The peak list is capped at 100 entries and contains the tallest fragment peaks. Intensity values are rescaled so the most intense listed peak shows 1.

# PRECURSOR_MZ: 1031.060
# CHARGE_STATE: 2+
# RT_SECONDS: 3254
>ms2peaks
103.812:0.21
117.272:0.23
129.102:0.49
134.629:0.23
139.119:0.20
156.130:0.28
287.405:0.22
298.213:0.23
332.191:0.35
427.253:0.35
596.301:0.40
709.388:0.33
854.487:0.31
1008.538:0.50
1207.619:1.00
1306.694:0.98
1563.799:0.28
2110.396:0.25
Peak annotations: y1-H2O at 129.102 | b3 at 298.213 | y3 at 332.191 | b4 at 427.253 | y5 at 596.301 | y6 at 709.388 | b8 at 854.487 | y9 at 1008.538 | y11 at 1207.619 | y12 at 1306.694
Putative peptide: ALIEAEKVAQVAEITYGQK
Certainty: very likely, 90%
Other contenders: none
Modified residues: none; Bonds covered: 8 of 18

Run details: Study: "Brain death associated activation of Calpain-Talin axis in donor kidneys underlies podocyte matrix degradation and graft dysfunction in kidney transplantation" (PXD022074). The sample analysed here came from Homo sapiens. Conditions of this sample: run type: fraction series; material: kidney cortex biopsy, pooled; fraction: gel slice 15. Enzyme used for proteolysis: trypsin. Acquisition was done on Q Exactive HF.